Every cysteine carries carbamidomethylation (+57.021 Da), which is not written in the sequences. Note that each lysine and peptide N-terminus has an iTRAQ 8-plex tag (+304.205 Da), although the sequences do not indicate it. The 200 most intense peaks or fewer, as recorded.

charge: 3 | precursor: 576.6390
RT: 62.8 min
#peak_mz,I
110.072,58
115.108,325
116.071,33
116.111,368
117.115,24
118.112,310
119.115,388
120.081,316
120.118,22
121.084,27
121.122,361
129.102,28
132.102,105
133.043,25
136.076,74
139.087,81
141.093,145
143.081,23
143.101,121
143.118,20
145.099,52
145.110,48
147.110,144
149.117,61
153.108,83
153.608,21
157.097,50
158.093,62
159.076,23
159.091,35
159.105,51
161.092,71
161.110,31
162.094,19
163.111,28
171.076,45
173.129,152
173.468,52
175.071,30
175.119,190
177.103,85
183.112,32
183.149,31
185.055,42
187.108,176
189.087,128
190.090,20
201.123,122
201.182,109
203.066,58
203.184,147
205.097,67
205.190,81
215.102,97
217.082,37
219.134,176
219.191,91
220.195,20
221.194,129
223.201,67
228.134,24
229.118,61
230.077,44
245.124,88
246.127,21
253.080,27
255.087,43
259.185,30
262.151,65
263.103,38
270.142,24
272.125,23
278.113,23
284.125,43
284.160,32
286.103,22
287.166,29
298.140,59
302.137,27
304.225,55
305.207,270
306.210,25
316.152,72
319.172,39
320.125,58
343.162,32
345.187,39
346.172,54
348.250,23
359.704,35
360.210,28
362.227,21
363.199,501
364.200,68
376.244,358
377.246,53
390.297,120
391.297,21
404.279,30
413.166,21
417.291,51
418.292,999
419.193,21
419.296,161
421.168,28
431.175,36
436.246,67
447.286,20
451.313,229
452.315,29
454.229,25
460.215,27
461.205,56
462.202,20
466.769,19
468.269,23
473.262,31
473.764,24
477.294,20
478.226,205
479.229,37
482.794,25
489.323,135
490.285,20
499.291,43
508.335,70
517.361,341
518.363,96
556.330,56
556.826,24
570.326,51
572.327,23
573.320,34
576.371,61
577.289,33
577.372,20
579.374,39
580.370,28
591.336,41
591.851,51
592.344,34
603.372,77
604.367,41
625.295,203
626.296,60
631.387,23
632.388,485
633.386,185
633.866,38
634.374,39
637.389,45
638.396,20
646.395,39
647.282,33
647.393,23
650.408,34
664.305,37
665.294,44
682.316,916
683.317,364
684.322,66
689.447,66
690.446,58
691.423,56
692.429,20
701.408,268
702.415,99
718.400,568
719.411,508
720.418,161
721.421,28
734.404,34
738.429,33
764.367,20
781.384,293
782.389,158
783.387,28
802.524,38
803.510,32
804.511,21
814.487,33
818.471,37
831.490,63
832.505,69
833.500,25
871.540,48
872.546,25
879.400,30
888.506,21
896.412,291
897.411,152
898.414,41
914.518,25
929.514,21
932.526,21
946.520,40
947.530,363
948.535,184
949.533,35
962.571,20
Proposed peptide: LVDSLDVGFDTSR
Conf.: 99%
Elemental formula: C68[13C]7H122N19[15N]O26; Error: -5.4 ppm; Explained intensity: 59%; Backbone bonds with an ion: 11 of 12; Measured neutral mass: 1726.895 Da
Fragment assignments:
175.119,y1
262.151,y2
363.199,y3
478.226,y4
625.295,y5
682.316,y6
781.384,y7
896.412,y8
418.292,b1
517.361,b2
632.388,b3
832.505,b5
947.530,b6
158.093,y1-NH3
245.124,y2-NH3
345.187,y3-H2O
346.172,y3-NH3
460.215,y4-H2O
664.305,y6-H2O
665.294,y6-NH3
701.408,b4-H2O
390.297,a1
804.511,a5
129.102,int VG-CO
157.097,int VG
161.092,int TS-CO
171.076,int TS-H2O
173.129,int SL-CO
175.071,int DS-CO
177.103,int GF-CO
183.112,int SL-H2O
185.055,int DS-H2O
187.108,int VD-CO
189.087,int TS
201.123,int SL
203.066,int DS
205.097,int GF
215.102,int VD
217.082,int DT
229.118,int LD
263.103,int FD
272.125,int DVG
284.125,int VDS-H2O
298.140,int DSL-H2O
302.137,int VDS
316.152,int DSL
320.125,int GFD
419.193,int DVGF
421.168,int GFDT
431.175,int DSLD
115.108,reporter ion
116.111,reporter ion
117.115,reporter ion
118.112,reporter ion
119.115,reporter ion
120.118,reporter ion
121.122,reporter ion
162.094,int TS-CO isotope
190.090,int TS isotope
246.127,y2-NH3 isotope
364.200,y3 isotope
391.297,a1 isotope
419.296,b1 isotope
479.229,y4 isotope
518.363,b2 isotope
626.296,y5 isotope
633.386,b3 isotope
683.317,y6 isotope
684.322,y6 2nd isotope
702.415,b4-H2O isotope
782.389,y7 isotope
783.387,y7 2nd isotope
897.411,y8 isotope
898.414,y8 2nd isotope
948.535,b6 isotope
949.533,b6 2nd isotope

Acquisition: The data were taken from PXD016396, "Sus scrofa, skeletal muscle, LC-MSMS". The sample analysed here came from Sus scrofa domesticus. Experimental condition: run type: fraction series; strain: Duroc x Landrace x Large White crossbred; material: longissimus dorsi skeletal muscle; multiplexed diets: control (1.31% lysine), lysine deficiency (0.83% lysine), lysine rescue, pooled reference; fraction: 14. Protein cleavage by trypsin. Note that the data were acquired on Orbitrap Fusion with HCD fragmentation.